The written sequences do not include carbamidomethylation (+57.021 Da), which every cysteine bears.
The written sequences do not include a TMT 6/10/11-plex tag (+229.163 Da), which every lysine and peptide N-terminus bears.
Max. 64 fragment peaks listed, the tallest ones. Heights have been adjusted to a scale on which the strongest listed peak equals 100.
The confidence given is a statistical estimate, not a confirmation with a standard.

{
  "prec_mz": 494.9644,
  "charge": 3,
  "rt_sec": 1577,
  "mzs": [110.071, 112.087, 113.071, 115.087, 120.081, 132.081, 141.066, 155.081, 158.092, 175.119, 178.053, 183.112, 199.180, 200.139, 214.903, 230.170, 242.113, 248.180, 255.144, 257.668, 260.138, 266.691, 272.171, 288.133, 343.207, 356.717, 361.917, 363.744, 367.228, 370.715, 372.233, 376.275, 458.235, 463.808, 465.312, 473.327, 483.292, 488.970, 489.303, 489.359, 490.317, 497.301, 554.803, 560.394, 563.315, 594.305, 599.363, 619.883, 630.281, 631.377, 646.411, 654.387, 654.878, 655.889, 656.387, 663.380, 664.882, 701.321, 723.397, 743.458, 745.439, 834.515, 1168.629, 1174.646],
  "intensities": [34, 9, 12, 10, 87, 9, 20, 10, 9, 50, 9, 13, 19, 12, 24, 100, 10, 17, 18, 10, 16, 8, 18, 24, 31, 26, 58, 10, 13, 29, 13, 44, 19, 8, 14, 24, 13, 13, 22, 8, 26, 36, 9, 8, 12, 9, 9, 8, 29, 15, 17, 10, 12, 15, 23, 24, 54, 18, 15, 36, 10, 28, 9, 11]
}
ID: GARPEPGVNK
Probability: 99%
Molecular formula: C59[13C]8H113N17[15N]2O18; Calculated monoisotopic mass: 1481.8720 Da; Bond coverage: 5 of 9; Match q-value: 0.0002; Measured neutral mass: 1481.871 Da; Order not fixed by the main ion series: G1-R3, P4-E5, G7-V8
Matched peaks: imm R-17 = 112.087; whole tag = 230.170; b3^2 = 257.668; b5^2 = 370.715; y5^2 = 372.233; y1 = 376.275; y2 = 490.317; b3-17 = 497.301; y4 = 646.411; b5-17 = 723.397; y5 = 743.458

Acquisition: Digest: trypsin.